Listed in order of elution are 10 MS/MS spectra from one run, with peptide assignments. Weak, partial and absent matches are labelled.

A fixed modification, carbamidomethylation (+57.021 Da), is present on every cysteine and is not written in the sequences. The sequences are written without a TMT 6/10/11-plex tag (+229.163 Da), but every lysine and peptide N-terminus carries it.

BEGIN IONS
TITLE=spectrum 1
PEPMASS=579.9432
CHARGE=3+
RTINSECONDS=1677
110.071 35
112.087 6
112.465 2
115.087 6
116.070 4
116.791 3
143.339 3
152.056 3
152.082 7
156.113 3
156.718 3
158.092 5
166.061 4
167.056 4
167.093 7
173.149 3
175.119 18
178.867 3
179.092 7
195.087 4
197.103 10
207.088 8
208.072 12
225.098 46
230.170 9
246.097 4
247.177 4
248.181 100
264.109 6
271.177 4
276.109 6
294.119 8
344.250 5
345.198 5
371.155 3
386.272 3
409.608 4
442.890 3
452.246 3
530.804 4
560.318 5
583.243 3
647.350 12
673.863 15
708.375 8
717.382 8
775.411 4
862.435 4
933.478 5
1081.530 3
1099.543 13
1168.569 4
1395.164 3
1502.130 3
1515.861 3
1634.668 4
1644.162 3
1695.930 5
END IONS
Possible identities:
1) SHSPS[Phospho]ASQSGSQLR (weak)
2) SHS[Phospho]PSASQSGSQLR (very weak)
3) S[Phospho]HSPSASQSGSQLR (very weak)
Localization is not certain.
Protein match: LIM domain only protein 7 (LMO7, Q8WWI1); Residues: 1591-1604; Observed mass: 1736.808 Da
Identified fragments (top candidate):
175.12  y1
560.32  y5
647.35  y6
775.41  y7
862.44  y8
933.48  y9
158.09  y1-NH3
271.18  y2-NH3
1099.54  y11-H3PO4
110.07  H immonium
112.09  R-NH3 immonium
230.17  tag ion

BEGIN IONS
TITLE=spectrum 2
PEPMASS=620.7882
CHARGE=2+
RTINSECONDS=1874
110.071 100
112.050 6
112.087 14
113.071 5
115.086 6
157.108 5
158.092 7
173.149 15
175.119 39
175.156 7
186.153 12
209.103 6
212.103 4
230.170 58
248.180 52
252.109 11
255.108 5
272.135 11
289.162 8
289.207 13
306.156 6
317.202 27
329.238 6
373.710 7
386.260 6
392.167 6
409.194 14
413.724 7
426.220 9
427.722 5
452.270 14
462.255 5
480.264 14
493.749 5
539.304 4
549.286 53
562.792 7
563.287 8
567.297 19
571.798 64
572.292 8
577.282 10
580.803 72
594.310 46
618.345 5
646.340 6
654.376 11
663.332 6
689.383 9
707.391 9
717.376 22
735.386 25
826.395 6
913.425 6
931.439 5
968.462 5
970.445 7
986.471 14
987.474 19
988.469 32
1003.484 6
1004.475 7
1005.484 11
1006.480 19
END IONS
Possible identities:
1) SYS[Phospho]PAHNR (very strong)
Chemical formula: C47[13C]4H79N15[15N]O18P; Backbone bonds with an ion: 6 of 7; Protein match: Thyroid hormone receptor-associated protein 3 (THRAP3, Q9Y2W1); Residues: 53-60; Observed mass: 1239.562 Da
Identified fragments:
175.12  y1
289.16  y2
426.22  y3
594.31  y5
317.20  b1
480.26  b2
157.11  y1-H2O
158.09  y1-NH3
272.14  y2-NH3
409.19  y3-NH3
577.28  y5-NH3
663.33  y6-H3PO4
826.40  y7-H3PO4
462.26  b2-H2O
549.29  b3-H3PO4
646.34  b4-H3PO4
717.38  b5-H3PO4
427.72  b6-H3PO4 2+
289.21  a1
452.27  a2
571.80  parent-H3PO4 2+
209.10  int(AH)
252.11  int(HN)
306.16  int(PAH)
110.07  H immonium
112.09  R-NH3 immonium
230.17  tag ion

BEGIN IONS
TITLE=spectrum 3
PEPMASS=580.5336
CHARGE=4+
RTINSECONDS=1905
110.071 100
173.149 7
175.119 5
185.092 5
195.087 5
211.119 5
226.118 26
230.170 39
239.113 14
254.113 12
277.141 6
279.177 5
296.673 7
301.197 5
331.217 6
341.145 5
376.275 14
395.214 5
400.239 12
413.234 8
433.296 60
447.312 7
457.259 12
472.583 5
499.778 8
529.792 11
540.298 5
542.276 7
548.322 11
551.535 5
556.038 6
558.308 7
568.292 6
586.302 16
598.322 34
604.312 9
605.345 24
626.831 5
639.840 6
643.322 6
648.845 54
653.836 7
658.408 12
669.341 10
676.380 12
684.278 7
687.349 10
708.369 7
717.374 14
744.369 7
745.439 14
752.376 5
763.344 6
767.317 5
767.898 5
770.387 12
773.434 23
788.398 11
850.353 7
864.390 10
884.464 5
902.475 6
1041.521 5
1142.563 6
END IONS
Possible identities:
1) TS[Phospho]GETTHTHREPAGDGK (strong)
Chemical formula: C87[13C]8H154N27[15N]2O36P; Backbone bonds with an ion: 14 of 16; Protein match: Proliferation marker protein Ki-67 (MKI67, P46013); Residues: 1047-1063; Observed mass: 2318.105 Da
Identified fragments:
376.28  y1
433.30  y2
548.32  y3
605.35  y4
676.38  y5
773.43  y6
902.48  y7
529.79  y8 2+
598.32  y9 2+
648.85  y10 2+
717.37  y11 2+
767.90  y12 2+
331.22  b1
684.28  b4
884.46  y7-H2O
639.84  y10-H2O 2+
708.37  y11-H2O 2+
400.24  b2-H3PO4
457.26  b3-H3PO4
586.30  b4-H3PO4
687.35  b5-H3PO4
767.32  b5-H2O
788.40  b6-H3PO4
556.04  parent-H3PO4 4+
211.12  int(TH-CO)
226.12  int(PAG)
239.11  int(TH)
341.15  int(PAGD)
395.21  int(THR)
110.07  H immonium
230.17  tag ion

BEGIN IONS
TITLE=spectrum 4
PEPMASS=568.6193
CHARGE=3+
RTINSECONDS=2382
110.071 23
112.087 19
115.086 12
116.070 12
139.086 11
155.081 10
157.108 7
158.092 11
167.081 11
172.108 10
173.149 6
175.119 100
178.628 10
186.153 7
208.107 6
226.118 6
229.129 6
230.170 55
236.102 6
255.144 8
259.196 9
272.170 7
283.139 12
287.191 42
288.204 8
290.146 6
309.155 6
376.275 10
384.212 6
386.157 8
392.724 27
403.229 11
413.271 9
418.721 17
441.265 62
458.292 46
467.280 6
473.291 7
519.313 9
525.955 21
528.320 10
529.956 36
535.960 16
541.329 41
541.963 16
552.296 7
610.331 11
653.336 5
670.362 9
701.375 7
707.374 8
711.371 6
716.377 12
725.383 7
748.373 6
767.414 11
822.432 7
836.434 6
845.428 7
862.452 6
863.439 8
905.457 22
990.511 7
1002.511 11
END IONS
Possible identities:
1) GPGQPSS[Phospho]PQRLDR (moderate)
2) GPGQPS[Phospho]SPQRLDR (very weak)
Localization is not certain.
Protein match: CD2 antigen cytoplasmic tail-binding protein 2 (CD2BP2, O95400); Residues: 189-201; Observed mass: 1702.836 Da
Identified fragments (top candidate):
175.12  y1
290.15  y2
403.23  y3
392.72  y6 2+
287.19  b1
441.27  b3
157.11  y1-H2O
158.09  y1-NH3
670.36  y5-NH3
767.41  y6-NH3
384.21  y6-NH3 2+
552.30  b4-NH3
822.43  b7-H3PO4
716.38  b12-H3PO4 2+
259.20  a1
413.27  a3
535.96  parent-H3PO4 3+
155.08  int(PG)
226.12  int(QP)
283.14  int(PGQ)
610.33  int(PQRLD)
112.09  R-NH3 immonium
230.17  tag ion

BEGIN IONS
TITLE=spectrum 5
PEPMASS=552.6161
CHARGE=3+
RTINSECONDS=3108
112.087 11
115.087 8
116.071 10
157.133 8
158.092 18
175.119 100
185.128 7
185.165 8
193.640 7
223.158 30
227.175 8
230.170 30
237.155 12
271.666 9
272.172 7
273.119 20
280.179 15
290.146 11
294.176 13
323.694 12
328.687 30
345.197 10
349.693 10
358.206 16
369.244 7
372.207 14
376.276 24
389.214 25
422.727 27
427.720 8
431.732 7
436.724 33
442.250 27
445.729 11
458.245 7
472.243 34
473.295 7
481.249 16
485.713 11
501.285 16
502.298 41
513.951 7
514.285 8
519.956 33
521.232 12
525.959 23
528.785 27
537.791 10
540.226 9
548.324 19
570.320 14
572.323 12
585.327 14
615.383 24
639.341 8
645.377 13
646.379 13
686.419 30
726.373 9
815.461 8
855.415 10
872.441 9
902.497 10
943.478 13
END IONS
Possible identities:
1) RSNS[Phospho]SEALLVDR (strong)
Chemical formula: C62[13C]4H116N20[15N]O26P; Backbone bonds with an ion: 11 of 11; Protein match: Coiled-coil domain-containing protein 120 (CCDC120, Q96HB5); Residues: 357-368; Observed mass: 1654.826 Da
Identified fragments:
175.12  y1
290.15  y2
389.21  y3
502.30  y4
615.38  y5
686.42  y6
815.46  y7
902.50  y8
193.64  b1 2+
237.16  b2 2+
294.18  b3 2+
485.71  b6 2+
521.23  b7 2+
158.09  y1-NH3
273.12  y2-NH3
570.32  b3-NH3
328.69  b4-H3PO4 2+
372.21  b5-H3PO4 2+
872.44  b6-H3PO4
436.72  b6-H3PO4 2+
943.48  b7-H3PO4
472.24  b7-H3PO4 2+
528.79  b8-H3PO4 2+
585.33  b9-H3PO4 2+
519.96  parent-H3PO4 3+
157.13  int(AL-CO)
185.13  int(AL)
227.18  int(LL)
112.09  R-NH3 immonium
230.17  tag ion

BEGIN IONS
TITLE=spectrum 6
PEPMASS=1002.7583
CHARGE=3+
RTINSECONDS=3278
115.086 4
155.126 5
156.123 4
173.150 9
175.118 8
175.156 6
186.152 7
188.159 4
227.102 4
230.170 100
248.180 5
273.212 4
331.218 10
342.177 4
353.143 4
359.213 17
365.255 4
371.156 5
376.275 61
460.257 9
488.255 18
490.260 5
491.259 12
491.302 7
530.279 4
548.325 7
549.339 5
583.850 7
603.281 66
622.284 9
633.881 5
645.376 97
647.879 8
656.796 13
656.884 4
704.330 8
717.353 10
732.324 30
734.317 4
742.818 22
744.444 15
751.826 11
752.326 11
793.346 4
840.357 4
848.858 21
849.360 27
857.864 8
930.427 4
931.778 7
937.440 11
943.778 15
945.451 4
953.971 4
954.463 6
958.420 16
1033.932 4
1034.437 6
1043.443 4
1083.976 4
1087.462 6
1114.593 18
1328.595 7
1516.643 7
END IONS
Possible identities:
1) EEDEPEERS[Phospho]GDET[Phospho]PGSEVPGDK (strong)
2) EEDEPEERS[Phospho]GDETPGS[Phospho]EVPGDK (very weak)
Localization is not certain.
Chemical formula: C111[13C]8H188N28[15N]2O56P2; Backbone bonds with an ion: 13 of 21; Protein match: Heterogeneous nuclear ribonucleoprotein U-like protein 2 (HNRNPUL2, Q1KMD3); Residues: 153-174; Observed mass: 3005.253 Da
Identified fragments (top candidate):
376.28  y1
491.30  y2
548.33  y3
645.38  y4
744.44  y5
1114.59  y9
359.21  b1
488.26  b2
603.28  b3
732.32  b4
958.42  b6
1087.46  b7
622.28  b8 2+
656.80  b9-H3PO4 2+
742.82  b11-H3PO4 2+
331.22  a1
460.26  a2
704.33  a4
930.43  a6
227.10  int(EP)
371.16  int(PGSE)
230.17  tag ion

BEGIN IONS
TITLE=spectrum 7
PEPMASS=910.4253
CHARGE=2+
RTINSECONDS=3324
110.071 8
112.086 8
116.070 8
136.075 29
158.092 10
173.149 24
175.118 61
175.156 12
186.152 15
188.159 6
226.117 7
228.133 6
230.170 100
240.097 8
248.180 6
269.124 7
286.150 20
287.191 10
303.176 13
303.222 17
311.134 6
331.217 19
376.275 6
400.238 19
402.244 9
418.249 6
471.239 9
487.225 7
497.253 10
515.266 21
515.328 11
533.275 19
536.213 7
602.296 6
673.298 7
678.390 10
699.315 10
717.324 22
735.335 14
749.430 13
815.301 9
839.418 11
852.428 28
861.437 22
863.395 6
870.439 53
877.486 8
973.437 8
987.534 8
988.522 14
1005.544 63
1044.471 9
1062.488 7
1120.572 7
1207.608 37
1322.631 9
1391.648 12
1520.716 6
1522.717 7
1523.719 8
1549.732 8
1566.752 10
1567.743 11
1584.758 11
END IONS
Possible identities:
1) TS[Phospho]DSDQQAYLVQR (weak)
2) TSDS[Phospho]DQQAYLVQR (weak)
Localization is not certain.
Protein match: Optineurin (OPTN, Q96CV9); Residues: 525-537; Observed mass: 1818.836 Da
Identified fragments (top candidate):
175.12  y1
303.18  y2
402.24  y3
515.33  y4
678.39  y5
749.43  y6
877.49  y7
1005.54  y8
1120.57  y9
1207.61  y10
1322.63  y11
331.22  b1
815.30  b5
158.09  y1-NH3
286.15  y2-NH3
988.52  y8-NH3
1391.65  y12-H3PO4
400.24  b2-H3PO4
515.27  b3-H3PO4
602.30  b4-H3PO4
717.32  b5-H3PO4
973.44  b7-H3PO4
1044.47  b8-H3PO4
303.22  a1
861.44  parent-H3PO4 2+
228.13  int(VQ)
112.09  R-NH3 immonium
136.08  Y immonium
230.17  tag ion

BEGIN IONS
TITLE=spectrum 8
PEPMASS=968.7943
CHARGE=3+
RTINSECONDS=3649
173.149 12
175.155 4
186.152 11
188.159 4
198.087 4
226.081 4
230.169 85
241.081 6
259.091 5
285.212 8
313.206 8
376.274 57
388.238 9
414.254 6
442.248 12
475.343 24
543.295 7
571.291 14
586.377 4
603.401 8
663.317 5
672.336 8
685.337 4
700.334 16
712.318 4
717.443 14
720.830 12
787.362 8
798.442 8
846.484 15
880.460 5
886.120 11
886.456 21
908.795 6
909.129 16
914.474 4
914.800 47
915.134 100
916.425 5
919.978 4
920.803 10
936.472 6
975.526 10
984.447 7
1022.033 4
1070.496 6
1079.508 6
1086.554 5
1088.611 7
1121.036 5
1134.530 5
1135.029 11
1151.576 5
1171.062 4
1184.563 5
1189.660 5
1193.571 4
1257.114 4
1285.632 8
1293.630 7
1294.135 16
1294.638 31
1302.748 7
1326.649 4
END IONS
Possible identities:
1) M[Oxidation]EEES[Phospho]QSQGRDLTLEENQVK (weak)
2) M[Oxidation]EEESQS[Phospho]QGRDLTLEENQVK (very weak)
Localization is not certain.
Protein match: Structural maintenance of chromosomes protein 1A (SMC1A, Q14683); Residues: 354-373; Observed mass: 2903.361 Da
Identified fragments (top candidate):
376.27  y1
475.34  y2
603.40  y3
717.44  y4
846.48  y5
975.53  y6
1088.61  y7
1189.66  y8
1302.75  y9
586.38  y3-NH3
1022.03  y16-H3PO4 2+
1086.55  y17-H3PO4 2+
442.25  b2-CH4SO
571.29  b3-CH4SO
700.33  b4-CH4SO
230.17  tag ion

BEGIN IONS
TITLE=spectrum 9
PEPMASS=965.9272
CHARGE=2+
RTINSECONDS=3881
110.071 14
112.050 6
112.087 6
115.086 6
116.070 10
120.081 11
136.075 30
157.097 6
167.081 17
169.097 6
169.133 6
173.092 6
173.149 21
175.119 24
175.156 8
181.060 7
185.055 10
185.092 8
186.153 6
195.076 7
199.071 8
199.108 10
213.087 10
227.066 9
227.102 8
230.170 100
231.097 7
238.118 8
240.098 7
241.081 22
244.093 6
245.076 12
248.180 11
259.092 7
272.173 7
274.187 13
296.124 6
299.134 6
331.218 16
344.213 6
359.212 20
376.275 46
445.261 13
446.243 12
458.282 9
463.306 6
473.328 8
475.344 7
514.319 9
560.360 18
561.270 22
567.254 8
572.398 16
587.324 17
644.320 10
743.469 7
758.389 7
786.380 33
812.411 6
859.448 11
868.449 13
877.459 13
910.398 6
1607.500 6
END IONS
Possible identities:
1) ESDFSDT[Phospho]LS[Phospho]PSK (strong)
2) ESDFS[Phospho]DTLS[Phospho]PSK (very weak)
Localization is not certain.
Chemical formula: C71[13C]8H127N15[15N]2O34P2; Backbone bonds with an ion: 7 of 11; Protein match: Sarcolemmal membrane-associated protein (SLMAP, Q14BN4); Residues: 444-455; Observed mass: 1929.840 Da
Identified fragments (top candidate):
376.28  y1
463.31  y2
560.36  y3
359.21  b1
446.24  b2
561.27  b3
910.40  b6
331.22  a1
120.08  F immonium
230.17  tag ion

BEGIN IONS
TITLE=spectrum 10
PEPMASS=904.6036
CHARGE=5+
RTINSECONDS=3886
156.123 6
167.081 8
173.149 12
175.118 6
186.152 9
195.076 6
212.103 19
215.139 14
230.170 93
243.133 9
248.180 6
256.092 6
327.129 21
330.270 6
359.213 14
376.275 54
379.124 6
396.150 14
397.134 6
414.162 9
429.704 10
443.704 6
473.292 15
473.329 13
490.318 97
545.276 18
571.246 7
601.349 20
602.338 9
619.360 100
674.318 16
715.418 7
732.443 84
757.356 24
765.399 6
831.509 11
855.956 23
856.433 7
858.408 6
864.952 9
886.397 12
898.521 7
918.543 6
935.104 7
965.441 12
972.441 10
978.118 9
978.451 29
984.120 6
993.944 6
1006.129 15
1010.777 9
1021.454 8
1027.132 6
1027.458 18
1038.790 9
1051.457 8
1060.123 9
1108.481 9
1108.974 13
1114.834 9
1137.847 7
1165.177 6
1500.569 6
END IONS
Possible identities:
1) EGEET[Phospho]EGS[Phospho]EEDDKENDKTEEM[Oxidation]PNDSVLENK (weak)
2) EGEET[Phospho]EGSEEDDKENDKT[Phospho]EEM[Oxidation]PNDSVLENK (very weak)
Localization is not certain.
Protein match: Nuclear autoantigenic sperm protein (NASP, P49321); Residues: 473-502; Observed mass: 4517.982 Da
Identified fragments (top candidate):
376.28  y1
490.32  y2
619.36  y3
732.44  y4
831.51  y5
918.54  y6
359.21  b1
545.28  b3
674.32  b4
473.29  y2-NH3
601.35  y3-H2O
602.34  y3-NH3
715.42  y4-NH3
757.36  b5-H3PO4
886.40  b6-H3PO4
212.10  int(PN)
215.14  int(LE-CO)
243.13  int(LE)
327.13  int(PND)
414.16  int(PNDS)
230.17  tag ion

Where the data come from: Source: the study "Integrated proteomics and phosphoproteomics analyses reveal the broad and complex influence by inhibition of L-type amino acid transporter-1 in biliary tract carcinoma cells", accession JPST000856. The origin of the sample is Homo sapiens. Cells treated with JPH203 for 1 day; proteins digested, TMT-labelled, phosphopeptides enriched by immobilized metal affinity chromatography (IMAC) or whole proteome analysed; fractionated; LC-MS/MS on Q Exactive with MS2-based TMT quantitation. Enzyme: trypsin. Acquisition instrument: Q Exactive.